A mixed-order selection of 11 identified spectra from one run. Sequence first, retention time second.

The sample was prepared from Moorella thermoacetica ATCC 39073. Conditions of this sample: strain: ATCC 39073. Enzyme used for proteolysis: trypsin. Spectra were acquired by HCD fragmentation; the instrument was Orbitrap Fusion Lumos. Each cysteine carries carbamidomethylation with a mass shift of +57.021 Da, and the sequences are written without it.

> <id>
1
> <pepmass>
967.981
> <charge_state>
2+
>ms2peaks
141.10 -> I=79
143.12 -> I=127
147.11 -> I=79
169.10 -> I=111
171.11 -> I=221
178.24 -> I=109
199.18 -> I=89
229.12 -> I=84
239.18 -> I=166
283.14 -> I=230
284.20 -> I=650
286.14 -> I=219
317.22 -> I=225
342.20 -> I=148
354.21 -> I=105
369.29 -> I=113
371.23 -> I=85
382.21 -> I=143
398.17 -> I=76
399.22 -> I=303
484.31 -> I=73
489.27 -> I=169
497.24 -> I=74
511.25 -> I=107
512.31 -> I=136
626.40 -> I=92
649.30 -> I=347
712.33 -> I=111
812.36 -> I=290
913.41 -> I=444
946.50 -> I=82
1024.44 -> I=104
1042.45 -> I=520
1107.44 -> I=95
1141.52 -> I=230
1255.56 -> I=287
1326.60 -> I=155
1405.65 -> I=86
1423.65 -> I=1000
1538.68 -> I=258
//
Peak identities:
- y1, 147.11
- y3, 317.22
- y5, 489.27
- y6, 649.30
- y7, 812.36
- y8, 913.41
- y9, 1042.45
- y10, 1141.52
- y11, 1255.56
- y12, 1326.60
- y13, 1423.65
- y13^2, 712.33
- y14, 1538.68
- b2, 171.11
- b3, 284.20
- b5, 512.31
- y9-H2O, 1024.44
- y13-H2O, 1405.65
- a2, 143.12
- a5, 484.31
- internal PA-CO, 141.10
- internal PA, 169.10
- internal LD, 229.12
- internal PAN, 283.14
- internal DGL, 286.14
- internal LLD, 342.20
- internal PANV, 382.21
- internal DPAN, 398.17
- internal GLLD, 399.22
- internal PANVE, 511.25
Leading candidate: LGLLDPANVETYCGDGLK
Probability: 99%
Eluted at 91.0 min

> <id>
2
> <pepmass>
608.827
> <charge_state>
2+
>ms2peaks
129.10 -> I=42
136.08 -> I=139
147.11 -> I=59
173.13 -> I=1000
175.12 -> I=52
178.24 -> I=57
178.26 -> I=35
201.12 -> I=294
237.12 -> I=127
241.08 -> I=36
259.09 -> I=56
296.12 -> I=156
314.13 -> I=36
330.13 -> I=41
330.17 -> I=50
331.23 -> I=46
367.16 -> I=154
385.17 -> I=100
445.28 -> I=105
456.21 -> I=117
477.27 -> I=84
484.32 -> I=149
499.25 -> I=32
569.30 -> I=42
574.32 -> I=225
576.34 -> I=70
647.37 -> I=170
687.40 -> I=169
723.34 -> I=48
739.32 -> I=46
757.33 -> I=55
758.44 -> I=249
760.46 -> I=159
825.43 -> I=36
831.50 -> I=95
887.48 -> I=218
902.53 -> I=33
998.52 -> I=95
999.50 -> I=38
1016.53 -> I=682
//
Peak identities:
- y1, 147.11
- y3, 331.23
- y4, 445.28
- y5, 574.32
- y6, 687.40
- y7, 758.44
- y8, 887.48
- y9, 1016.53
- b2, 201.12
- b3, 330.17
- y1-H2O, 129.10
- y9-H2O, 998.52
- y9-NH3, 999.50
- a2, 173.13
- internal EE-H2O, 241.08
- internal EE, 259.09
- internal EEA, 330.13
Leading candidate: TVEEAIENALK
Probability: 99%
Eluted at 84.4 min

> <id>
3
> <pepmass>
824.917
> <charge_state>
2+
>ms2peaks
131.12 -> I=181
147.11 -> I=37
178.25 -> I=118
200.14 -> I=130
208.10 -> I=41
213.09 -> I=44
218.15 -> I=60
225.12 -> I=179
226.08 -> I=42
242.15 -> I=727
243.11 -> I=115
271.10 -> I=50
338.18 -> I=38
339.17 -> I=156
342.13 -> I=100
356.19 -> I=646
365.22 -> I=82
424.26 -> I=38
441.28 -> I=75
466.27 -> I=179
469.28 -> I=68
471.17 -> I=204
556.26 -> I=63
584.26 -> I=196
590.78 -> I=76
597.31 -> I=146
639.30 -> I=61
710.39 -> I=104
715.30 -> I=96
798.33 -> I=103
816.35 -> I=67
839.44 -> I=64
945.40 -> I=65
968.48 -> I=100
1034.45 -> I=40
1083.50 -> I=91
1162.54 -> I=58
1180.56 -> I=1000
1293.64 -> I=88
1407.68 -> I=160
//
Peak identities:
- y1, 147.11
- y2, 218.15
- y3, 365.22
- y4, 466.27
- y5, 597.31
- y6, 710.39
- y7, 839.44
- y8, 968.48
- y9, 1083.50
- y10, 1180.56
- y10^2, 590.78
- y11, 1293.64
- y12, 1407.68
- b2, 242.15
- b3, 356.19
- b4, 469.28
- y2-H2O, 200.14
- y10-H2O, 1162.54
- b2-NH3, 225.12
- b3-H2O, 338.18
- b3-NH3, 339.17
- a4, 441.28
- internal PD, 213.09
- internal QN, 243.11
- internal PDE, 342.13
- internal PDEE, 471.17
- internal PDEEL, 584.26
- internal PDEELM, 715.30
Leading candidate: LQNLPDEELMTFAK
Probability: 99%
Eluted at 88.6 min

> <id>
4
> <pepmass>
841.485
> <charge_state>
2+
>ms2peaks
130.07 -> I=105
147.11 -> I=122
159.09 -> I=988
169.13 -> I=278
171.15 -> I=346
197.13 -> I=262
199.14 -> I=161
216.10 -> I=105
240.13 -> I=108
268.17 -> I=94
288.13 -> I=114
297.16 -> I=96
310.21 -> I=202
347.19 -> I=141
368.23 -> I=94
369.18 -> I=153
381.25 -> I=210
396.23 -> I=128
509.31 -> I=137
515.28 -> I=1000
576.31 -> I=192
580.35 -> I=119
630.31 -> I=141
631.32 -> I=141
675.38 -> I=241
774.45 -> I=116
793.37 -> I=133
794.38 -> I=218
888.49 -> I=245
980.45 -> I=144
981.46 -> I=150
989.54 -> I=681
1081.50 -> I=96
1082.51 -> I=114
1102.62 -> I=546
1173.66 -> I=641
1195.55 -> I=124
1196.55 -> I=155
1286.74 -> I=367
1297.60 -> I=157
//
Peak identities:
- y6, 576.31
- y7, 675.38
- y8, 774.45
- y9, 888.49
- y10, 989.54
- y11, 1102.62
- y12, 1173.66
- y13, 1286.74
- b4, 297.16
- b5, 396.23
- b6, 509.31
- b7, 580.35
- a5, 368.23
- internal APV, 268.17
- internal PVL, 310.21
- internal APVL, 381.25
Leading candidate: AGAPVLAITNVVGSSVAR
Probability: 99%
Likely interfering peptide: VVWTNTWYDPAAEK (2+, m/z 840.40): y1 147.11, b2 199.14, y3 347.19, y5 515.28, y6 630.31, y7 793.37
Eluted at 83.8 min

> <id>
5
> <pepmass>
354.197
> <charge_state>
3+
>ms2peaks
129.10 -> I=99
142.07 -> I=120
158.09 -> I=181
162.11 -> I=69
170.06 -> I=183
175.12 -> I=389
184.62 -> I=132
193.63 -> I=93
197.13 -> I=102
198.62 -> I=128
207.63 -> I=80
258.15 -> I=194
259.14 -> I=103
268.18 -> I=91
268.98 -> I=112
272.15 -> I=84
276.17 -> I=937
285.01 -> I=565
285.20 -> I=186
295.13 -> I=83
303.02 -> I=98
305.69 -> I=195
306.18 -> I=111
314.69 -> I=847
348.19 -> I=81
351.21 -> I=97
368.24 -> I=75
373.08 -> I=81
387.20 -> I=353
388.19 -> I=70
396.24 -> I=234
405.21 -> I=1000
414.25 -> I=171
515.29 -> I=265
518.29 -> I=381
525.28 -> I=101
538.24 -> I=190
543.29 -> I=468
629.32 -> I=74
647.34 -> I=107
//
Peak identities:
- y1, 175.12
- y2, 276.17
- y3, 405.21
- y4, 518.29
- y5, 647.34
- b2, 285.20
- b3, 414.25
- b3^2, 207.63
- b4, 543.29
- b4^2, 272.15
- y1-NH3, 158.09
- y2-NH3, 259.14
- y3-H2O, 387.20
- y5-H2O, 629.32
- b2-NH3, 268.18
- b3-H2O, 396.24
- b3-H2O^2, 198.62
- b4-H2O, 525.28
- a4, 515.29
- precursor-H2O^3, 348.19
Leading candidate: RKEEIETR
Probability: 99%
Eluted at 10.1 min

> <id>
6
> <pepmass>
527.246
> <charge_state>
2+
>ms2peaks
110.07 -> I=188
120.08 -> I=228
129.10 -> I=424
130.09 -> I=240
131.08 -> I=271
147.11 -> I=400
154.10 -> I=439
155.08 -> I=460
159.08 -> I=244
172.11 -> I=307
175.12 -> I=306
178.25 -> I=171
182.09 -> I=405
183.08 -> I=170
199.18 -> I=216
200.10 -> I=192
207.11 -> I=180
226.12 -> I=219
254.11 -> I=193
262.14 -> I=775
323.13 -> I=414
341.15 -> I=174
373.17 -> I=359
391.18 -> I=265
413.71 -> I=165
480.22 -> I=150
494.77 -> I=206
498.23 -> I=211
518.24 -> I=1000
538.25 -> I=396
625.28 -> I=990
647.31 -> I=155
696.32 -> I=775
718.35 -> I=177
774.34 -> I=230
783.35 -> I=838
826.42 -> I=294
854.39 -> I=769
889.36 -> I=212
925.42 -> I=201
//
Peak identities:
- y1, 147.11
- y2, 262.14
- y3, 391.18
- y4, 538.25
- y5, 625.28
- y6, 696.32
- y7, 783.35
- y8, 854.39
- y9, 925.42
- b2, 200.10
- y1-H2O, 129.10
- y1-NH3, 130.09
- y3-H2O, 373.17
- b2-H2O, 182.09
- b2-NH3, 183.08
- b3-NH3, 254.11
- b4-NH3, 341.15
- b6-H2O, 498.23
- b8-H2O, 774.34
- b9-H2O, 889.36
- a2, 172.11
- precursor-H2O^2, 518.24
- internal AS-CO, 131.08
- internal AS, 159.08
- imm(F), 120.08
Leading candidate: QAASASFEDK
Probability: 99%
Eluted at 16.8 min

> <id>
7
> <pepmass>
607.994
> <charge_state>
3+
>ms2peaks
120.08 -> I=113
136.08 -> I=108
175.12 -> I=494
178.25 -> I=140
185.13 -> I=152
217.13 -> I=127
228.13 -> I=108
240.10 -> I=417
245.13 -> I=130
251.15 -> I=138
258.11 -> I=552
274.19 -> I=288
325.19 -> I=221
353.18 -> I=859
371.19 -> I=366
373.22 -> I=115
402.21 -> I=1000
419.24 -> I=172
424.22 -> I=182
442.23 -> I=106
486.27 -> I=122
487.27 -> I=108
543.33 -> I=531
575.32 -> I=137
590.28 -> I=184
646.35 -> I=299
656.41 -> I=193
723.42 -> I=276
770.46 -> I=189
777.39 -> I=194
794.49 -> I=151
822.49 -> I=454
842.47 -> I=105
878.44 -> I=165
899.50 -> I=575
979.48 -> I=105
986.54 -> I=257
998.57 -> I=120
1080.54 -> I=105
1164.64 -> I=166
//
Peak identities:
- y1, 175.12
- y5, 575.32
- y6, 646.35
- y7, 777.39
- y8, 878.44
- y9, 979.48
- y10, 1080.54
- b2, 251.15
Leading candidate: LHIGHALTTTMADTLAR
Probability: 99%
Likely interfering peptide: VIRPGEAVVGGELGLTPR (3+, m/z 607.36): y3 373.22, y5 543.33, y6 656.41, b7 723.42, b8 822.49, y8 842.47, y9 899.50, y10 998.57, b12 1164.64
Eluted at 61.1 min

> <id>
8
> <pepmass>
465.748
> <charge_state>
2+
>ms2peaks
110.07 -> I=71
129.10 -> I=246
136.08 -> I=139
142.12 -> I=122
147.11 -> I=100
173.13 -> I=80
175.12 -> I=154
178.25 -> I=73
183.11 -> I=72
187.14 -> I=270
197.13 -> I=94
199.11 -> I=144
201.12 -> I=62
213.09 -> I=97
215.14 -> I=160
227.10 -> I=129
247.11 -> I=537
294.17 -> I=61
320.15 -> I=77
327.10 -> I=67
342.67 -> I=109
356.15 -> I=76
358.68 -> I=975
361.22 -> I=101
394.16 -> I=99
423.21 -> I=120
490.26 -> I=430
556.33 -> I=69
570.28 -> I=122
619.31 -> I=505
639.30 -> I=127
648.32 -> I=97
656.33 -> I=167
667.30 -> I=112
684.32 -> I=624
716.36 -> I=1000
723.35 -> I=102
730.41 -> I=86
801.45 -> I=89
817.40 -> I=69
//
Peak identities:
- y1, 175.12
- y3, 361.22
- y4, 490.26
- y5, 619.31
- y6, 716.36
- y6^2, 358.68
- y7, 817.40
- b2, 215.14
- b5, 570.28
- b2-H2O, 197.13
- a2, 187.14
- internal TP, 199.11
- internal PE, 227.10
- internal PEE, 356.15
Leading candidate: LTPEEVSR
Probability: 99%
Eluted at 19.0 min

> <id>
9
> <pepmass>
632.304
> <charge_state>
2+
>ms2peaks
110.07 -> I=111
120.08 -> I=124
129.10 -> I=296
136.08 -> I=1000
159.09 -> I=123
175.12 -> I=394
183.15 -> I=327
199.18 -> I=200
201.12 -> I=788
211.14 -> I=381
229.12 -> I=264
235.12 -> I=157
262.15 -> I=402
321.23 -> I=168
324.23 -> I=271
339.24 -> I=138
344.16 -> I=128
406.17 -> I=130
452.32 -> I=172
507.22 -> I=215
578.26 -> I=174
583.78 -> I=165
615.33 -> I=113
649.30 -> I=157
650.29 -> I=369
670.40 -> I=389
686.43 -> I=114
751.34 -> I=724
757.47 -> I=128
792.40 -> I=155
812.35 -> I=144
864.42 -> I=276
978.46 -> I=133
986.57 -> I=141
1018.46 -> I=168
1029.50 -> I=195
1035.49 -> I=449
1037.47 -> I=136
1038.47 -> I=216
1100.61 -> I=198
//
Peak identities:
- y1, 175.12
- y2, 262.15
- y5, 650.29
- y6, 751.34
- y7, 864.42
- y8, 978.46
- y9, 1035.49
- b2, 229.12
- y9-NH3, 1018.46
- a2, 201.12
- imm(W), 159.09
Leading candidate: DLGNLTSWDSR
Probability: 99%
Eluted at 77.2 min

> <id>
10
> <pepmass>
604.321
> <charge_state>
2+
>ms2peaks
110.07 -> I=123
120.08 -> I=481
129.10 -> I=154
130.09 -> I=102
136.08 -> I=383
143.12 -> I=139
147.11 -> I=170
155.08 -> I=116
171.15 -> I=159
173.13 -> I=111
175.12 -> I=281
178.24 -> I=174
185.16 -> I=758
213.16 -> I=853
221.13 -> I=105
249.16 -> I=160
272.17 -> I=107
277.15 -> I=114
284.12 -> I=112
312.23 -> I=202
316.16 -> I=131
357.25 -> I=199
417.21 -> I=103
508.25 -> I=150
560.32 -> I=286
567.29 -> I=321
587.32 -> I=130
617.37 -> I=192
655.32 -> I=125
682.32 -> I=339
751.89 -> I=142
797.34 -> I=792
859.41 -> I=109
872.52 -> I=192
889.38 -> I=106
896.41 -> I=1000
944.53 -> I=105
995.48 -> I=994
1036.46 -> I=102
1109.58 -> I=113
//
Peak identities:
- y1, 175.12
- y5, 567.29
- y6, 682.32
- y7, 797.34
- y8, 896.41
- y9, 995.48
- b2, 213.16
- b3, 312.23
- a2, 185.16
- imm(F), 120.08
Leading candidate: VLVVDDSAFSR
Probability: 99%
Eluted at 59.2 min

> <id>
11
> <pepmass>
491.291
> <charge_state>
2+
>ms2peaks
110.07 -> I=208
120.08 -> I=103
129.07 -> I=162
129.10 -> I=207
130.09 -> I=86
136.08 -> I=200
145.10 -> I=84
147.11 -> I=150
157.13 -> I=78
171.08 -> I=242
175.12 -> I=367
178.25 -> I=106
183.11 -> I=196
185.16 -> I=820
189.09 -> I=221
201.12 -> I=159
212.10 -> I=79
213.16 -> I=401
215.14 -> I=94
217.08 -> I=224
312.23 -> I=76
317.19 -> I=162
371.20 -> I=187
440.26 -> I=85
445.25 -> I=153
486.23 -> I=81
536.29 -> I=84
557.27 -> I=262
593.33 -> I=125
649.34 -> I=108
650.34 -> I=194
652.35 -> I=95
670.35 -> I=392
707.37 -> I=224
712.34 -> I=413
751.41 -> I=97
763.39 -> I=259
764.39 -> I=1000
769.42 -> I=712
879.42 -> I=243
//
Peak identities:
- y1, 147.11
- y3, 371.20
- y4, 486.23
- y5, 557.27
- y6, 670.35
- y7, 769.42
- b2, 213.16
- b3, 312.23
- y1-H2O, 129.10
- y1-NH3, 130.09
- y6-H2O, 652.35
- y7-H2O, 751.41
- a2, 185.16
- imm(H), 110.07
Leading candidate: VIVLADHSK
Probability: 99%
Likely interfering peptide: TDGGGFQAAR (2+, m/z 490.23): y1 175.12, b2 217.08, y3 317.19, y4 445.25, y6 649.34, y8 763.39
Eluted at 16.5 min